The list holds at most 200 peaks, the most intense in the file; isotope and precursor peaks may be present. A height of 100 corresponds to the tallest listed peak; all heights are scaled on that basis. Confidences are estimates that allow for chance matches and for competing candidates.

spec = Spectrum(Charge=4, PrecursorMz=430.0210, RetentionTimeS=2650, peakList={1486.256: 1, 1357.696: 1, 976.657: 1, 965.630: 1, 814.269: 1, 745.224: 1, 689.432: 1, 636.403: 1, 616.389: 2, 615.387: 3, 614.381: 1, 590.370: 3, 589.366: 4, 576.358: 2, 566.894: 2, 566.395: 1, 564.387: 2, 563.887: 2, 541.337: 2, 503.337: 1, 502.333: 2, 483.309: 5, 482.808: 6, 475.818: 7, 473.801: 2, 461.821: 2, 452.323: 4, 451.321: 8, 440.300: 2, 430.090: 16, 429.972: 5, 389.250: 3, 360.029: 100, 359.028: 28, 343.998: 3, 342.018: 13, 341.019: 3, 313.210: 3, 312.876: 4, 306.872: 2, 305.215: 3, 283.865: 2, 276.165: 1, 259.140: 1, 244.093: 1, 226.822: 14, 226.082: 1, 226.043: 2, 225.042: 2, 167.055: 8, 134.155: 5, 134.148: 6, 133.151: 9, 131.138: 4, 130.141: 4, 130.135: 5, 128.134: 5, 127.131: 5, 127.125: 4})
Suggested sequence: (tmtpro)-K(tmtpro)AAAMANK(tmtpro) (90%)
Elemental formula: C57[13C]21H136N14[15N]6O19S | Calculated mass: 1716.0538 Da | Mass error: +0.6 ppm | Bond coverage: 4 of 7 | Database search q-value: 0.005
Marked peaks: 127.13 [reporter ion], 127.13 [reporter ion], 128.13 [reporter ion], 130.14 [reporter ion], 130.14 [reporter ion], 131.14 [reporter ion], 133.15 [reporter ion], 134.15 [reporter ion], 134.16 [reporter ion], 305.22 [whole tag], 440.30 [b3++], 451.32 [y1], 452.32 [y1 iso1], 475.82 [b4++], 541.34 [b5++], 636.40 [y3]

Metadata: The digestion used trypsin. Analysis was carried out on Orbitrap Fusion Lumos.